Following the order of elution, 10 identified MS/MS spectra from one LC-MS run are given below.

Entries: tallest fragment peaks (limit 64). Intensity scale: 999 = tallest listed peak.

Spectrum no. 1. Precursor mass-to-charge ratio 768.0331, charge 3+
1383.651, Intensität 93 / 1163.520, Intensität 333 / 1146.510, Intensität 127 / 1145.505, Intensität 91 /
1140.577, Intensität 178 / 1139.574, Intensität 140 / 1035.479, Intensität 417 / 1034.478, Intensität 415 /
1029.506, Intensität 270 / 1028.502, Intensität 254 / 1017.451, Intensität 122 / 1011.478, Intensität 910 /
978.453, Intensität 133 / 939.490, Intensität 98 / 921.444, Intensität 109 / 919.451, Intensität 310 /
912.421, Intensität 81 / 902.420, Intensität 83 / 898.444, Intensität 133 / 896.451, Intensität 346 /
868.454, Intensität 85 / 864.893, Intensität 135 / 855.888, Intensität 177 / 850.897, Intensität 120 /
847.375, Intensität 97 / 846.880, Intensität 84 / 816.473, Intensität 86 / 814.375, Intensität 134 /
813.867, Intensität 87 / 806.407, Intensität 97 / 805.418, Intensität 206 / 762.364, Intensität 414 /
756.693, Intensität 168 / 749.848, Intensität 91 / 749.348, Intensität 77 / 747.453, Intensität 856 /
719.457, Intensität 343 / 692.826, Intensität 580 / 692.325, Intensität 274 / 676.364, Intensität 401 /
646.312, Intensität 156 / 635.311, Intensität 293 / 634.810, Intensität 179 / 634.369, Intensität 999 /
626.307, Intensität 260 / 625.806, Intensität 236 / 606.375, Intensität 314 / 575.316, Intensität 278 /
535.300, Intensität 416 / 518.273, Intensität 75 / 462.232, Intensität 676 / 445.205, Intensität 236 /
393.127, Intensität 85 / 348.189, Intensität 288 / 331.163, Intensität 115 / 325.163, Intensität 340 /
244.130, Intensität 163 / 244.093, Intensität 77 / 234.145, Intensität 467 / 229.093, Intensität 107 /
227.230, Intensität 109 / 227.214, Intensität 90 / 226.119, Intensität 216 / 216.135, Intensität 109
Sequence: [-17.0265]-QGRPIVIC[+45.9877]DKEDNETINNSK (fairly confident)
What each peak is:
m/z 234.145: y(2)
m/z 348.189: y(3)
m/z 462.232: y(4)
m/z 575.316: y(5)
m/z 676.364: y(6)
m/z 919.451: y(8)
m/z 1034.478: y(9)
m/z 1163.520: y(10)
m/z 646.312: y(11)++
m/z 325.163: b(3)
m/z 535.300: b(5)
m/z 634.369: b(6)
m/z 747.453: b(7)
m/z 896.451: b(8)
m/z 1011.478: b(9)
m/z 1139.574: b(10)
m/z 634.810: b(11)++
m/z 1383.651: b(12)
m/z 692.325: b(12)++
m/z 749.348: b(13)++
m/z 813.867: b(14)++
m/z 216.135: y(2)-H2O
m/z 331.163: y(3)-NH3
m/z 445.205: y(4)-NH3
m/z 902.420: y(8)-NH3
m/z 1017.451: y(9)-NH3
m/z 1145.505: y(10)-H2O
m/z 518.273: b(5)-NH3
m/z 625.806: b(11)-H2O++
m/z 912.421: b(16)-NH3++
m/z 606.375: a(6)
m/z 719.457: a(7)
m/z 868.454: a(8)
m/z 762.364: p-NH3+++
m/z 229.093: int. NN
m/z 244.093: int. NE
m/z 244.130: int. DK
m/z 393.127: int. C[+45.9877]DK
m/z 626.307: b(11)-H2O++ 13C
m/z 749.848: b(13)++ 13C
m/z 814.375: b(14)++ 13C
m/z 1035.479: y(9) 13C
m/z 1140.577: b(10) 13C
m/z 1146.510: y(10)-H2O 13C

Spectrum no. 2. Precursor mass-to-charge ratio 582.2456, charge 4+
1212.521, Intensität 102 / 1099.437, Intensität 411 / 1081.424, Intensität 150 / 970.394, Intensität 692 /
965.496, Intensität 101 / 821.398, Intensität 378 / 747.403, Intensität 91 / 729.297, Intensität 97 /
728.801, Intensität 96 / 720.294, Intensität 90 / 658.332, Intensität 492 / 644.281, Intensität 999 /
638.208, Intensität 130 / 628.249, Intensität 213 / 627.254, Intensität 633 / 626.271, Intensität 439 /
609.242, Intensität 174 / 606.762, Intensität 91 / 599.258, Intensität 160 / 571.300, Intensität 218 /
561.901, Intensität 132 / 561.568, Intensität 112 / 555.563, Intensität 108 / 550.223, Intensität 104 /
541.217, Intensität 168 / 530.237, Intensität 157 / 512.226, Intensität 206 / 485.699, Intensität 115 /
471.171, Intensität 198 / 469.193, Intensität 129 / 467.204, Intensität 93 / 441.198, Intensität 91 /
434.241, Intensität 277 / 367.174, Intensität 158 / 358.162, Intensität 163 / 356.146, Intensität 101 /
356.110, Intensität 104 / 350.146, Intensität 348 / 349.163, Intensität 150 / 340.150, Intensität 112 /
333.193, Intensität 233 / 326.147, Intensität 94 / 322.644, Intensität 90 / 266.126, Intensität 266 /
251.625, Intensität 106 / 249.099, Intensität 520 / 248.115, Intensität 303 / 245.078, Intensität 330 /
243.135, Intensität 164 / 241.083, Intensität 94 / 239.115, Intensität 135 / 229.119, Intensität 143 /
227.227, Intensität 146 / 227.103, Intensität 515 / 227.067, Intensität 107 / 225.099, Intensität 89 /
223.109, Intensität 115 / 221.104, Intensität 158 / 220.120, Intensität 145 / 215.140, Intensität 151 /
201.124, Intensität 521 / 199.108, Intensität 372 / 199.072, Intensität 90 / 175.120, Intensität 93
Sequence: QHTYNPEEDLEC[+45.9877]YSHTWK (fairly confident)
What each peak is:
m/z 333.193: y(2)
m/z 434.241: y(3)
m/z 571.300: y(4)
m/z 658.332: y(5)
m/z 821.398: y(6)
m/z 970.394: y(7)
m/z 485.699: y(7)++
m/z 1099.437: y(8)
m/z 550.223: y(8)++
m/z 1212.521: y(9)
m/z 606.762: y(9)++
m/z 728.801: y(11)++
m/z 561.568: y(13)+++
m/z 266.126: b(2)
m/z 367.174: b(3)
m/z 530.237: b(4)
m/z 644.281: b(5)
m/z 322.644: b(5)++
m/z 1081.424: y(8)-H2O
m/z 541.217: y(8)-H2O++
m/z 248.115: b(2)-H2O
m/z 249.099: b(2)-NH3
m/z 349.163: b(3)-H2O
m/z 350.146: b(3)-NH3
m/z 512.226: b(4)-H2O
m/z 626.271: b(5)-H2O
m/z 627.254: b(5)-NH3
m/z 199.108: int. PE-CO
m/z 201.124: int. DL-CO
m/z 215.140: int. LE-CO
m/z 221.104: int. HT-H2O
m/z 225.099: int. SH
m/z 227.067: int. ED-H2O
m/z 227.103: int. PE
m/z 229.119: int. DL
m/z 239.115: int. HT
m/z 243.135: int. LE
m/z 245.078: int. ED
m/z 326.147: int. SHT
m/z 340.150: int. EDL-H2O
m/z 356.146: int. PEE
m/z 358.162: int. EDL
m/z 471.171: int. PEED
m/z 561.901: y(13)+++ 13C
m/z 729.297: y(11)++ 13C

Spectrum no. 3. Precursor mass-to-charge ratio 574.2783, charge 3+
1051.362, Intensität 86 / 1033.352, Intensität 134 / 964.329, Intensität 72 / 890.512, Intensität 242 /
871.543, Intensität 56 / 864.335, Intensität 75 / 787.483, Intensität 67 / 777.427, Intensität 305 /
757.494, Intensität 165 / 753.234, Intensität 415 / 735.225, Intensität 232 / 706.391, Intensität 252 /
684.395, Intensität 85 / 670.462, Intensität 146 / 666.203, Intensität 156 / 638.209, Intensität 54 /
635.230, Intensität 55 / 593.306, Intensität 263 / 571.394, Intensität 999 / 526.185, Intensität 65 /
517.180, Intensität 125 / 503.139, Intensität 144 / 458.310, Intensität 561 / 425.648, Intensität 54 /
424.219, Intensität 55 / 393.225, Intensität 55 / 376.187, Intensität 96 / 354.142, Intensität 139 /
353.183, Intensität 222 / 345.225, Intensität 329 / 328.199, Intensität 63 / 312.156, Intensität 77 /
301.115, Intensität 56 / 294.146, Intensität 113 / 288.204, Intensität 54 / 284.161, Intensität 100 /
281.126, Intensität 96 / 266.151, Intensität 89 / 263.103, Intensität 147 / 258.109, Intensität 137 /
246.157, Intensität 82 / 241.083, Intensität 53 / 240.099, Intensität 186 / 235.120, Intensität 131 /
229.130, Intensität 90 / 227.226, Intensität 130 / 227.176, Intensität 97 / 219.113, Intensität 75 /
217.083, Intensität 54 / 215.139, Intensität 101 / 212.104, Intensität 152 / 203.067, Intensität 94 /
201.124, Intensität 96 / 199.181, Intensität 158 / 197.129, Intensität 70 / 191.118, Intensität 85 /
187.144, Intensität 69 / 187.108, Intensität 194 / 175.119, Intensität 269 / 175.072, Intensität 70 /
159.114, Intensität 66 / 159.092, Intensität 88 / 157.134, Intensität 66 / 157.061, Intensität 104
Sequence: DTHC[+45.9877]YSPNSVLIVAR (fairly confident)
What each peak is:
m/z 175.119: y(1)
m/z 246.157: y(2)
m/z 345.225: y(3)
m/z 458.310: y(4)
m/z 571.394: y(5)
m/z 670.462: y(6)
m/z 757.494: y(7)
m/z 871.543: y(8)
m/z 217.083: b(2)
m/z 354.142: b(3)
m/z 503.139: b(4)
m/z 666.203: b(5)
m/z 753.234: b(6)
m/z 425.648: b(7)++
m/z 964.329: b(8)
m/z 1051.362: b(9)
m/z 526.185: b(9)++
m/z 229.130: y(2)-NH3
m/z 328.199: y(3)-NH3
m/z 735.225: b(6)-H2O
m/z 1033.352: b(9)-H2O
m/z 517.180: b(9)-H2O++
m/z 638.209: a(5)
m/z 159.114: int. SV-CO
m/z 187.108: int. SV
m/z 199.181: int. LI-CO
m/z 212.104: int. PN
m/z 227.176: int. LI

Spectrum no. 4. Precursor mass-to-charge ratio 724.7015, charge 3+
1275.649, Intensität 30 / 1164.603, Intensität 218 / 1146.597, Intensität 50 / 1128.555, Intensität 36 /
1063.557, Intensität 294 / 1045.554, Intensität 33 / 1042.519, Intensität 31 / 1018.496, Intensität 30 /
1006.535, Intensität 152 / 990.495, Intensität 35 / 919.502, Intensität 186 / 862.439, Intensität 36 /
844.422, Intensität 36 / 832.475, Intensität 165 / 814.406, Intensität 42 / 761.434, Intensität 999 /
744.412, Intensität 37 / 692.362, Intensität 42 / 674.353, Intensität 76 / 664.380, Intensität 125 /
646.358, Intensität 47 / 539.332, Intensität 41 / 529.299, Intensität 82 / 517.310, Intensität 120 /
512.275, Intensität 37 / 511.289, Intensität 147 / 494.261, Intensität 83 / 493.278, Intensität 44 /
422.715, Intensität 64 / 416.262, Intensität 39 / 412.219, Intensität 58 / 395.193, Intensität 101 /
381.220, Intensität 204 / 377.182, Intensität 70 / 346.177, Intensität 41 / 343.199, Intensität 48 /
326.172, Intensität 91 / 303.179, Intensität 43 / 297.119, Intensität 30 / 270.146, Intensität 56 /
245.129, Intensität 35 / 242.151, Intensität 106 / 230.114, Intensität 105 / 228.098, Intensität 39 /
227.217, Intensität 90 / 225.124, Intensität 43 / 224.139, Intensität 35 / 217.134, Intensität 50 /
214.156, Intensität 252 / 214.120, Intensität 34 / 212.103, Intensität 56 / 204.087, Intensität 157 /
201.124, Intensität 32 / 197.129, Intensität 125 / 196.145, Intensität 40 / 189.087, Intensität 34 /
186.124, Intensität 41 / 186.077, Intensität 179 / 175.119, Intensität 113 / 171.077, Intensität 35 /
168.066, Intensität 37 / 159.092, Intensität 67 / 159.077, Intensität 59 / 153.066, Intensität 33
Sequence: QITSVYSTQTGSSAPFTLQR (confident)
What each peak is:
m/z 175.119: y(1)
m/z 303.179: y(2)
m/z 416.262: y(3)
m/z 517.310: y(4)
m/z 664.380: y(5)
m/z 761.434: y(6)
m/z 381.220: y(6)++
m/z 832.475: y(7)
m/z 919.502: y(8)
m/z 1006.535: y(9)
m/z 1063.557: y(10)
m/z 1164.603: y(11)
m/z 242.151: b(2)
m/z 343.199: b(3)
m/z 529.299: b(5)
m/z 692.362: b(6)
m/z 744.412: y(6)-NH3
m/z 1045.554: y(10)-H2O
m/z 1146.597: y(11)-H2O
m/z 224.139: b(2)-H2O
m/z 225.124: b(2)-NH3
m/z 326.172: b(3)-NH3
m/z 412.219: b(4)-H2O
m/z 511.289: b(5)-H2O
m/z 512.275: b(5)-NH3
m/z 674.353: b(6)-H2O
m/z 862.439: b(8)-H2O
m/z 990.495: b(9)-H2O
m/z 214.156: a(2)
m/z 159.077: int. TG
m/z 171.077: int. TS-H2O
m/z 189.087: int. TS
m/z 212.103: int. TQ-H2O
m/z 217.134: int. PF-CO
m/z 230.114: int. TQ
m/z 245.129: int. PF
m/z 346.177: int. PFT

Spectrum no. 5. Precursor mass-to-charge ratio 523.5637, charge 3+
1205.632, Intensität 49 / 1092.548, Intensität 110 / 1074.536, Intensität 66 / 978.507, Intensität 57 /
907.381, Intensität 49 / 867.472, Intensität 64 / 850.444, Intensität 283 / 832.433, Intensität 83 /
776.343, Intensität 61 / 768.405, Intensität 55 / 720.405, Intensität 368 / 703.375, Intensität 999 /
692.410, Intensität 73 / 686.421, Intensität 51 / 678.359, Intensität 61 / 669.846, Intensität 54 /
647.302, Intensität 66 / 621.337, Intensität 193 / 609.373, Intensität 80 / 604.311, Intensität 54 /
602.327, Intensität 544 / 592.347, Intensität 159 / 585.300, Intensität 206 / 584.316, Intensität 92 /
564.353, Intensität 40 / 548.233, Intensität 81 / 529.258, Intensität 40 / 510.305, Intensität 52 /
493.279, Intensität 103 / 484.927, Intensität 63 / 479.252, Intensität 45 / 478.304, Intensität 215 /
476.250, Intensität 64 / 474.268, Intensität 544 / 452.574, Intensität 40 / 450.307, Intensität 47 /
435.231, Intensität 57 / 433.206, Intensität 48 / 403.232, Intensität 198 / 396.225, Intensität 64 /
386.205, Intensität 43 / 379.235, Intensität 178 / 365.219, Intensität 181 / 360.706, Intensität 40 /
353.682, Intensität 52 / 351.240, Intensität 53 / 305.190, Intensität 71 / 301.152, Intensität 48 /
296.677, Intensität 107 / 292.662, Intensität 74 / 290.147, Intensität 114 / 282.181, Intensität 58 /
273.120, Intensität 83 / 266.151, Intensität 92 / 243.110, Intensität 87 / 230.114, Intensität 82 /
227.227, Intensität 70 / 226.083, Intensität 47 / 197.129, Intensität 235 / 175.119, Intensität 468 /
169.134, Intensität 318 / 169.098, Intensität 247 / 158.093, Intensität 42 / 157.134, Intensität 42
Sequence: TALQC[+45.9877]VMEVDEER (fairly confident)
What each peak is:
m/z 175.119: y(1)
m/z 433.206: y(3)
m/z 548.233: y(4)
m/z 647.302: y(5)
m/z 776.343: y(6)
m/z 907.381: y(7)
m/z 158.093: y(1)-NH3
m/z 396.225: b(4)-H2O
Probably mixed in: VPPAINQFTQALDR [z=3] - b(2) 197.129, y(2) 290.147, b(4) 365.219, y(3) 403.232, y(4) 474.268, b(5) 478.304, b(6) 592.347, y(5) 602.327, y(6) 703.375, b(7) 720.405, y(7) 850.444, b(8) 867.472, y(8) 978.507, y(9) 1092.548, y(10) 1205.632

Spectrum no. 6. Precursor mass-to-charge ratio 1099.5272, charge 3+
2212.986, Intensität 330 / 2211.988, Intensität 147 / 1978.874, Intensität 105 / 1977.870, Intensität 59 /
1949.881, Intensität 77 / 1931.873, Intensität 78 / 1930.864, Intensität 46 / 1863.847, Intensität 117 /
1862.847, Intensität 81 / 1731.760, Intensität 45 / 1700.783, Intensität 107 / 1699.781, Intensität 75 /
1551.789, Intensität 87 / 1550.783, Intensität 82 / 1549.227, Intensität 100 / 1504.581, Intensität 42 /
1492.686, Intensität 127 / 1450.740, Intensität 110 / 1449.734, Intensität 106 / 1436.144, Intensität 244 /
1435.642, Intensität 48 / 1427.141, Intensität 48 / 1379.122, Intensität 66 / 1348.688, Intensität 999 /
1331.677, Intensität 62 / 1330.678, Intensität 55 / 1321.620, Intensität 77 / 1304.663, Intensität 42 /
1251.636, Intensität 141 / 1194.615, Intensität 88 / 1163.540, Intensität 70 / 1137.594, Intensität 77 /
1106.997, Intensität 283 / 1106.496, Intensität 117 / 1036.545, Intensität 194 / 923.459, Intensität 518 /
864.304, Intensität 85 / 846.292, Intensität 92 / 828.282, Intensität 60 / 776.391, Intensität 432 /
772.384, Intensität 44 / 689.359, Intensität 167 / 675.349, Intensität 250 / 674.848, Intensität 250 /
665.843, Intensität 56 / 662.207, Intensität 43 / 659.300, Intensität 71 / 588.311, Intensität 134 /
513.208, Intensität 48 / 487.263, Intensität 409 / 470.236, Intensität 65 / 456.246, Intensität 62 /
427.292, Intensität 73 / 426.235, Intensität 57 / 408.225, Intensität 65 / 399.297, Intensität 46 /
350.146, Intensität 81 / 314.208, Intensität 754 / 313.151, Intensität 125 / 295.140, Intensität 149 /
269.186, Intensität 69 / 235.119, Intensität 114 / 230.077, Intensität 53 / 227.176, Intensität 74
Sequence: TVLINDSTQLPHDYC[+45.9877]TTPGGTLFSTTPGGTR (fairly confident)
What each peak is:
m/z 487.263: y(5)
m/z 588.311: y(6)
m/z 689.359: y(7)
m/z 776.391: y(8)
m/z 923.459: y(9)
m/z 1036.545: y(10)
m/z 1137.594: y(11)
m/z 1194.615: y(12)
m/z 1251.636: y(13)
m/z 1348.688: y(14)
m/z 674.848: y(14)++
m/z 1449.734: y(15)
m/z 1550.783: y(16)
m/z 1699.781: y(17)
m/z 1862.847: y(18)
m/z 1977.870: y(19)
m/z 2211.988: y(21)
m/z 1106.496: y(21)++
m/z 1435.642: y(27)++
m/z 314.208: b(3)
m/z 427.292: b(4)
m/z 470.236: y(5)-NH3
m/z 1330.678: y(14)-H2O
m/z 665.843: y(14)-H2O++
m/z 1427.141: y(27)-NH3++
m/z 1930.864: b(17)-H2O
m/z 399.297: a(4)
m/z 227.176: int. LI
m/z 230.077: int. ND
m/z 235.119: int. PH
m/z 313.151: int. TPGG
m/z 350.146: int. PHD
m/z 426.235: int. PGGTL
m/z 456.246: int. LIND
m/z 513.208: int. PHDY
m/z 662.207: int. PHDYC[+45.9877]
m/z 675.349: y(14)++ 13C
m/z 1106.997: y(21)++ 13C
m/z 1331.677: y(14)-H2O 13C
m/z 1450.740: y(15) 13C
m/z 1551.789: y(16) 13C
m/z 1700.783: y(17) 13C
m/z 1863.847: y(18) 13C
m/z 1931.873: b(17)-H2O 13C
m/z 1978.874: y(19) 13C
m/z 2212.986: y(21) 13C

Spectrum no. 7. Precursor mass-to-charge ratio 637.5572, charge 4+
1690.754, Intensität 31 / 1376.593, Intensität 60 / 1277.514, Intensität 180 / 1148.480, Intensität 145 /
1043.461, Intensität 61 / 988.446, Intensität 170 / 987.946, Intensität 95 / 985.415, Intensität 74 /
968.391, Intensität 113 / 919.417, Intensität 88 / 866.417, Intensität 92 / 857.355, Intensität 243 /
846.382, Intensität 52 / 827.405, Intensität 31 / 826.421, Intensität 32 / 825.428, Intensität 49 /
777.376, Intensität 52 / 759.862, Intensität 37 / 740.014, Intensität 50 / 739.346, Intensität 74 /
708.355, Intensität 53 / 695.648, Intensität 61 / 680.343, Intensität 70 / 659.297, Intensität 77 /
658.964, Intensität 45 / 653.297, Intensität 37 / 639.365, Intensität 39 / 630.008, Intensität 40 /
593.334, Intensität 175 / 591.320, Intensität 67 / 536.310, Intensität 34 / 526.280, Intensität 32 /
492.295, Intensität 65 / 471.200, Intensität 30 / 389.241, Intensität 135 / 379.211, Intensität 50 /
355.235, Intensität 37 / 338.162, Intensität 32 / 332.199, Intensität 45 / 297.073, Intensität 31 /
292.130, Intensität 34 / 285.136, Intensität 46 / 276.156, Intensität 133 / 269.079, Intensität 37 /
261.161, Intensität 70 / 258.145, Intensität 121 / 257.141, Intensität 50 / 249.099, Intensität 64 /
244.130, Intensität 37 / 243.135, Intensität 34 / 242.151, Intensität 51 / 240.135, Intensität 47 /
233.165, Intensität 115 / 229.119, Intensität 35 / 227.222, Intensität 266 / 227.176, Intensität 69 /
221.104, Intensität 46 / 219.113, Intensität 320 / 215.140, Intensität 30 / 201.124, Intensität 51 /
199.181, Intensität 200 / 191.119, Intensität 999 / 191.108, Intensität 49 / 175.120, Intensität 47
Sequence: AFIIQHFADKVEYQC[+45.9877]DGFLEK (fairly confident)
What each peak is:
m/z 276.156: y(2)
m/z 389.241: y(3)
m/z 536.310: y(4)
m/z 593.334: y(5)
m/z 708.355: y(6)
m/z 857.355: y(7)
m/z 985.415: y(8)
m/z 1148.480: y(9)
m/z 1277.514: y(10)
m/z 1376.593: y(11)
m/z 1690.754: y(14)
m/z 919.417: y(15)++
m/z 987.946: y(16)++
m/z 658.964: y(16)+++
m/z 739.346: y(18)+++
m/z 219.113: b(2)
m/z 332.199: b(3)
m/z 258.145: y(2)-H2O
m/z 968.391: y(8)-NH3
m/z 1043.461: y(17)-NH3++
m/z 191.119: a(2)
m/z 199.181: int. II-CO
m/z 201.124: int. VE-CO
m/z 215.140: int. LE-CO
m/z 227.176: int. II
m/z 229.119: int. VE
m/z 233.165: int. FI-CO
m/z 242.151: int. IQ
m/z 243.135: int. LE
m/z 244.130: int. DK
m/z 257.141: int. HF-CO
m/z 261.161: int. FI
m/z 285.136: int. HF
m/z 292.130: int. YQ
m/z 355.235: int. IIQ
m/z 379.211: int. IQH
m/z 471.200: int. HFAD
m/z 492.295: int. IIQH
m/z 526.280: int. IQHF
m/z 659.297: y(16)+++ 13C
m/z 988.446: y(16)++ 13C

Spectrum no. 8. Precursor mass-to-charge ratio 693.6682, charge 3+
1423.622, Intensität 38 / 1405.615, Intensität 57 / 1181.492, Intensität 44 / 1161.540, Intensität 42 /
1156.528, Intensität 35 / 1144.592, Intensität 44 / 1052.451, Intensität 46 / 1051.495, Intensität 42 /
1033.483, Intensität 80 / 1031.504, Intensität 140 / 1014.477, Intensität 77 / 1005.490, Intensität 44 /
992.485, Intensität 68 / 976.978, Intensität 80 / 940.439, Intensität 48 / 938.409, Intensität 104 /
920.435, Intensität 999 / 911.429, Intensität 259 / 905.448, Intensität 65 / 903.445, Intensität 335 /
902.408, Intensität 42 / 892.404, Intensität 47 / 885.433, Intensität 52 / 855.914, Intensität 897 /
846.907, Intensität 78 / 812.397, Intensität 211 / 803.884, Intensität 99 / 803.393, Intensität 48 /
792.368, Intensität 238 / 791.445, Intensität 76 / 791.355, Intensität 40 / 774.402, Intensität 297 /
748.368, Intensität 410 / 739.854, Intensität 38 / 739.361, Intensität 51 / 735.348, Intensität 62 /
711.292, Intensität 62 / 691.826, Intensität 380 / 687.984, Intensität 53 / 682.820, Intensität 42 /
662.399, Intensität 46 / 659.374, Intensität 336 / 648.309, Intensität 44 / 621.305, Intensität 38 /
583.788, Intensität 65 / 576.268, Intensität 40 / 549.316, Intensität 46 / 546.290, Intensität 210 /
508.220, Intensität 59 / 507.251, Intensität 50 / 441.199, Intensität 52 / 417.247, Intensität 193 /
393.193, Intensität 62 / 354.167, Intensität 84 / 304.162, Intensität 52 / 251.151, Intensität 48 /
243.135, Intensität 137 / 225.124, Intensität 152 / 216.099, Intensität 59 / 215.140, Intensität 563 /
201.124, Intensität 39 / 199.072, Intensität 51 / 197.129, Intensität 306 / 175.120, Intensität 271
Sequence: IHLGQLEC[+45.9877]FSLGNLDSMR (fairly confident)
What each peak is:
m/z 175.120: y(1)
m/z 393.193: y(3)
m/z 508.220: y(4)
m/z 621.305: y(5)
m/z 735.348: y(6)
m/z 792.368: y(7)
m/z 905.448: y(8)
m/z 992.485: y(9)
m/z 251.151: b(2)
m/z 549.316: b(5)
m/z 662.399: b(6)
m/z 791.445: b(7)
m/z 940.439: b(8)
m/z 1156.528: b(10)-H2O

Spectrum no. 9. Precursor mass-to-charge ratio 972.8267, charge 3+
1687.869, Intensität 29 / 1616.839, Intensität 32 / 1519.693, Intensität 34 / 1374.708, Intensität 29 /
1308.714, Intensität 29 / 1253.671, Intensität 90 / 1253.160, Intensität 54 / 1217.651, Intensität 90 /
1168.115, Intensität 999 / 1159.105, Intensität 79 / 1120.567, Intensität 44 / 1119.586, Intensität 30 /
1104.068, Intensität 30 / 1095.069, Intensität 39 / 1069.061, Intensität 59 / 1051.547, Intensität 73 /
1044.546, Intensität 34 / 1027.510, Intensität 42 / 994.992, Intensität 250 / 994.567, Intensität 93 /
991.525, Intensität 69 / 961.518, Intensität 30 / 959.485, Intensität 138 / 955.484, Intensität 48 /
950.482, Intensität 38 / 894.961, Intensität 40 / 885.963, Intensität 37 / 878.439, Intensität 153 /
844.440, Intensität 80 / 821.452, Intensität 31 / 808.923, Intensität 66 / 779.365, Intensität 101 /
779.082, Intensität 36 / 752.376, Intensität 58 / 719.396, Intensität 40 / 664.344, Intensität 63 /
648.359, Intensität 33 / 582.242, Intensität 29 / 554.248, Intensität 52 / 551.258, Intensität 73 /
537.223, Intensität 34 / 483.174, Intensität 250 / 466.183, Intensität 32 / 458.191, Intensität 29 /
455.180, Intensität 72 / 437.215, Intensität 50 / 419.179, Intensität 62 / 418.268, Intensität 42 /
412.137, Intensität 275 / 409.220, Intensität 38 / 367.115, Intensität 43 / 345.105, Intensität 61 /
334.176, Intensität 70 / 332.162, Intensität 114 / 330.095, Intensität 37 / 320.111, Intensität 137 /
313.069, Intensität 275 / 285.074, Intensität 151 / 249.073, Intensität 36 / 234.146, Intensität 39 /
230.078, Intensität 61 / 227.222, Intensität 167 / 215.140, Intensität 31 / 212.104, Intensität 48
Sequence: YC[+45.9877]VAVPTC[+45.9877]PAELLRPIHEIATEAISK (fairly confident)
What each peak is:
m/z 234.146: y(2)
m/z 418.268: y(4)
m/z 648.359: y(6)
m/z 719.396: y(7)
m/z 961.518: y(9)
m/z 1308.714: y(12)
m/z 994.567: y(18)++
m/z 1069.061: y(19)++
m/z 1119.586: y(20)++
m/z 1168.115: y(21)++
m/z 1217.651: y(22)++
m/z 1253.160: y(23)++
m/z 313.069: b(2)
m/z 412.137: b(3)
m/z 483.174: b(4)
m/z 582.242: b(5)
m/z 1159.105: y(21)-H2O++
m/z 285.074: a(2)
m/z 455.180: a(4)
m/z 554.248: a(5)
m/z 249.073: int. C[+45.9877]V
m/z 320.111: int. C[+45.9877]VA
m/z 419.179: int. C[+45.9877]VAV
m/z 1253.671: y(23)++ 13C

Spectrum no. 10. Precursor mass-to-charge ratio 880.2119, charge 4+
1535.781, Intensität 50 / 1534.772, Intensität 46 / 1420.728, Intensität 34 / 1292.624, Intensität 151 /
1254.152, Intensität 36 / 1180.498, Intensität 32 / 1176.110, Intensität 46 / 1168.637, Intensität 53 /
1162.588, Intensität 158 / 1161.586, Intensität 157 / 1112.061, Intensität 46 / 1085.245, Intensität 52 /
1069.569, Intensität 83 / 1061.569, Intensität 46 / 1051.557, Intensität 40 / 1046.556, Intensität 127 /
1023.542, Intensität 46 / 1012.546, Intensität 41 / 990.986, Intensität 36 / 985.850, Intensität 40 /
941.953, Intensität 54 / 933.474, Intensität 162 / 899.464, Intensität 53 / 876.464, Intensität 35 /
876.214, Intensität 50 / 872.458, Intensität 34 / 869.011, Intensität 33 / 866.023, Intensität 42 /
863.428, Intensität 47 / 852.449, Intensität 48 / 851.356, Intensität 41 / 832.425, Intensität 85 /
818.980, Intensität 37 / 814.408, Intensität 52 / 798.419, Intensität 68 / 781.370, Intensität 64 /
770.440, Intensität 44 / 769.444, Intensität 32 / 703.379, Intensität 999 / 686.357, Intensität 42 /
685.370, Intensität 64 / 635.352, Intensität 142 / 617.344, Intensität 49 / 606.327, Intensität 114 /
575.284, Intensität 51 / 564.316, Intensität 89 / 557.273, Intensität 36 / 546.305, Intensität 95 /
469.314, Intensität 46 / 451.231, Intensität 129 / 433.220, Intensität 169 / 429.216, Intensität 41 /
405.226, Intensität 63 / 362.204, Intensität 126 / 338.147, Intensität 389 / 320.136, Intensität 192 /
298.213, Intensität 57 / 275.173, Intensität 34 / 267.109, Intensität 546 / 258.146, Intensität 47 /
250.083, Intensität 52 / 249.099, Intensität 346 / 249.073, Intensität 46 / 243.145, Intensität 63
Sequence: EHALLAYTLGVKQLVVC[+45.9877]VNKMDLTEPPFSQK (fairly confident)
What each peak is:
m/z 275.173: y(2)
m/z 362.204: y(3)
m/z 606.327: y(5)
m/z 703.379: y(6)
m/z 832.425: y(7)
m/z 933.474: y(8)
m/z 1046.556: y(9)
m/z 1161.586: y(10)
m/z 1292.624: y(11)
m/z 1420.728: y(12)
m/z 1534.772: y(13)
m/z 990.986: y(17)++
m/z 267.109: b(2)
m/z 338.147: b(3)
m/z 451.231: b(4)
m/z 564.316: b(5)
m/z 635.352: b(6)
m/z 798.419: b(7)
m/z 899.464: b(8)
m/z 1012.546: b(9)
m/z 1069.569: b(10)
m/z 1168.637: b(11)
m/z 769.444: b(14)++
m/z 818.980: b(15)++
m/z 258.146: y(2)-NH3
m/z 685.370: y(6)-H2O
m/z 686.357: y(6)-NH3
m/z 814.408: y(7)-H2O
m/z 249.099: b(2)-H2O
m/z 320.136: b(3)-H2O
m/z 433.220: b(4)-H2O
m/z 546.305: b(5)-H2O
m/z 617.344: b(6)-H2O
m/z 1051.557: b(10)-H2O
m/z 243.145: int. NK
m/z 249.073: int. VC[+45.9877]
m/z 298.213: int. ALL
m/z 429.216: int. PPFS
m/z 469.314: int. VKQL
m/z 557.273: int. PPFSQ
m/z 1162.588: y(10) 13C
m/z 1535.781: y(13) 13C

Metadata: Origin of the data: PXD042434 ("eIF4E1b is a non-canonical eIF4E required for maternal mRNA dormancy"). This one is from Danio rerio. Proteins were cut into peptides with trypsin. Tandem mass spectra were obtained by HCD.